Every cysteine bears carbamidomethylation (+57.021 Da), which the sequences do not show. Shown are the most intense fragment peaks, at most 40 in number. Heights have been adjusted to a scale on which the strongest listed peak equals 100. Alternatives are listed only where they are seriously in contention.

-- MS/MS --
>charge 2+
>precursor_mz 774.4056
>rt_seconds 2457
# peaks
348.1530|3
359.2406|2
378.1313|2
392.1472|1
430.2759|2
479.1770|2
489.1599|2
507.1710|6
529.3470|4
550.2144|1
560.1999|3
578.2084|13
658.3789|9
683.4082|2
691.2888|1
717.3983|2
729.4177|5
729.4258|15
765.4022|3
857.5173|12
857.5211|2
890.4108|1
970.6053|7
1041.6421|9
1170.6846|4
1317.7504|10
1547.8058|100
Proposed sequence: DDFEALKAEVAALR
Estimated confidence: confident
PTMs: none
Calculated monoisotopic mass: 1546.7991 Da
Backbone bonds with an ion: 9 of 13
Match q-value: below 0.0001
Species: Caulobacter vibrioides
Precursor neutral mass: 1546.797 Da
Fragment matches: 348.1530 FEA internal; 359.2406 y3; 378.1313 b3; 392.1472 DFE internal; 430.2759 y4; 479.1770 a4; 489.1599 b4-H2O; 507.1710 b4; 529.3470 y5; 550.2144 a5; 560.1999 b5-H2O; 578.2084 b5; 691.2888 b6; 729.4258 y7; 765.4022 parent-H2O²⁺; 857.5211 y8; 970.6053 y9; 1041.6421 y10; 1170.6846 y11; 1317.7504 y12; 1547.8058 parent

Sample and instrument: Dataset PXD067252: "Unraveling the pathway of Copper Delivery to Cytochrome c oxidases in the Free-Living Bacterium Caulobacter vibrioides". This one is from Caulobacter vibrioides NA1000. Sample conditions: strain: NA1000; material: whole cells. The peptides result from digestion with trypsin. MS instrument: timsTOF Pro.